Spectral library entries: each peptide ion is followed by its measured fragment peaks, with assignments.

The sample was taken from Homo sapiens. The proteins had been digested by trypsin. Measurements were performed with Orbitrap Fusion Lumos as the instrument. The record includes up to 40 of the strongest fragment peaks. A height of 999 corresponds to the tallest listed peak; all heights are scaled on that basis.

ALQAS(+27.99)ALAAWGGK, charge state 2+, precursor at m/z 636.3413
mz:959.494 ab:999 y10;
mz:535.275 ab:672 y11-H2O^2+;
mz:157.133 ab:620 a2;
mz:888.457 ab:571 y9;
mz:589.309 ab:556 y6;
mz:185.128 ab:379 b2;
mz:313.187 ab:355 b3;
mz:447.234 ab:349 y4;
mz:518.272 ab:333 y5;
mz:261.155 ab:304 y3;
mz:1087.552 ab:271 y11;
mz:702.393 ab:268 y7;
mz:1070.527 ab:223 y11-NH3;
mz:773.430 ab:182 y8;
mz:242.150 ab:107 int LQ;
mz:369.140 ab:105;
mz:482.224 ab:101 b5-NH3;
mz:120.081 ab:100;
mz:323.134 ab:99;
mz:870.446 ab:99 y9-H2O;
mz:200.103 ab:96 int QA;
mz:553.261 ab:82 b6-NH3;
mz:136.076 ab:79;
mz:384.224 ab:78 b4;
mz:913.490 ab:78;
mz:172.108 ab:70 int QA-CO;
mz:147.113 ab:69 y1;
mz:129.102 ab:69 y1-H2O;
mz:204.134 ab:64 y2;
mz:791.366 ab:60;
mz:1023.513 ab:58;
mz:442.229 ab:55;
mz:341.181 ab:50;
mz:325.187 ab:47;
mz:513.266 ab:46;
mz:175.119 ab:45;
mz:396.224 ab:44;
mz:624.298 ab:43;
mz:248.070 ab:43;
mz:524.283 ab:43
Match probability: 0.90

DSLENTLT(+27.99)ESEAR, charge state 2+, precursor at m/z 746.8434
mz:1048.490 ab:999 y9;
mz:833.400 ab:644 y7;
mz:1177.533 ab:553 y10;
mz:298.139 ab:552 b3-H2O;
mz:934.448 ab:510 y8;
mz:720.316 ab:448 y6;
mz:1031.468 ab:304;
mz:702.305 ab:296 y6-H2O;
mz:1160.511 ab:237 y10-NH3;
mz:203.066 ab:200 b2;
mz:462.230 ab:193 y4;
mz:243.134 ab:181 int LE;
mz:316.150 ab:174 b3;
mz:246.156 ab:170 y2;
mz:1030.480 ab:155 y9-H2O;
mz:591.273 ab:149 y5;
mz:1159.522 ab:148 y10-H2O;
mz:270.145 ab:113;
mz:445.192 ab:111 b4;
mz:787.395 ab:96;
mz:175.119 ab:83 y1;
mz:175.071 ab:78 a2;
mz:215.139 ab:69 int TL;
mz:216.098 ab:69 int NT;
mz:660.284 ab:69 b6;
mz:1002.485 ab:68;
mz:674.311 ab:66;
mz:642.271 ab:59 b6-H2O;
mz:327.130 ab:56;
mz:916.437 ab:53 y8-H2O;
mz:375.198 ab:49 y3;
mz:201.123 ab:47 int SL;
mz:427.182 ab:47 b4-H2O;
mz:288.155 ab:46 a3;
mz:173.128 ab:45 int SL-CO;
mz:1142.500 ab:45;
mz:515.744 ab:45 y9-H2O^2+;
mz:357.176 ab:44 int LEN;
mz:643.260 ab:44 b6-NH3;
mz:625.245 ab:44
Match probability: 0.90